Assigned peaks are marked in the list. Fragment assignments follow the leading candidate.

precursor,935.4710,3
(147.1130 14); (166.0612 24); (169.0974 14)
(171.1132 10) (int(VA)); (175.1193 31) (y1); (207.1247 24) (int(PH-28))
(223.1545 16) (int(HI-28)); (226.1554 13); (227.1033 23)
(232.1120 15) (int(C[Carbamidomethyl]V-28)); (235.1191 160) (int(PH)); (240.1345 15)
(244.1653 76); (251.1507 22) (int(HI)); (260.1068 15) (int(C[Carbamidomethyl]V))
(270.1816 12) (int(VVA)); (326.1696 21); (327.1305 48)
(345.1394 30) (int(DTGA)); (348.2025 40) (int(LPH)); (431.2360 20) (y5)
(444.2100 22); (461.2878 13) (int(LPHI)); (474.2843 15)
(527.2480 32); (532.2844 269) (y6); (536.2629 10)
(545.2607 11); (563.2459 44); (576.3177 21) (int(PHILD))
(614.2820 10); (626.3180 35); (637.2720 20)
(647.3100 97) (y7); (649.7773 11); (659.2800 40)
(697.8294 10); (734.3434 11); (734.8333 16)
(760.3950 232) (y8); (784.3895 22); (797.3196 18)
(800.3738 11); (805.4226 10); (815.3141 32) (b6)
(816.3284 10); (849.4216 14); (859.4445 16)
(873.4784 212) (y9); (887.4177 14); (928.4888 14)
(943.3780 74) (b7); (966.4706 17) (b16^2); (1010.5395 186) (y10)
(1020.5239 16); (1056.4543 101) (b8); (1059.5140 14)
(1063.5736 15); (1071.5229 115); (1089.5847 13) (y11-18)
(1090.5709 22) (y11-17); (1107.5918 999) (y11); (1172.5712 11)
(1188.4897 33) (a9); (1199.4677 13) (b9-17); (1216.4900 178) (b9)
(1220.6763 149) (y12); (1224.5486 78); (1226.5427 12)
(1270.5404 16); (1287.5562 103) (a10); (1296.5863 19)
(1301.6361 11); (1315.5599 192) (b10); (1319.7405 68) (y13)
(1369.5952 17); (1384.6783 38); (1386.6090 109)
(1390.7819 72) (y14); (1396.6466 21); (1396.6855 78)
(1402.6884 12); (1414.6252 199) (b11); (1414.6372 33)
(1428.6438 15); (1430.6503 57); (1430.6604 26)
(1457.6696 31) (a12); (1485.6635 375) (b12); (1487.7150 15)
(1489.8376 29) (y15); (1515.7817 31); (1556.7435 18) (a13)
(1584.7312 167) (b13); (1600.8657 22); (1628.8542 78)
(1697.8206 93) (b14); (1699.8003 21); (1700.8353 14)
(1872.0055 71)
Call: KMC[Carbamidomethyl]EEHQLC[Carbamidomethyl]VVAVLPHILDTGAAGR (very strong)
Modifications: carbamidomethylation on C3 and carbamidomethylation on C9
Formula: C119H198N36O36S3
Precursor error: -0.7 ppm
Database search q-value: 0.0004
Precursor neutral mass: 2803.391 Da
Stretches of unproven order: K1-H6, G21-G24

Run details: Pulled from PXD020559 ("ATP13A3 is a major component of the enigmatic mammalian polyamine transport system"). Sample origin: Cricetulus griseus. Experimental condition: strain: CHO cells; material: cells; extract: membrane fraction. Enzyme: trypsin. Mass spectrometer: Q Exactive HF. Fragment m/z values are singly charged equivalents where a charge could be assigned, and as recorded otherwise.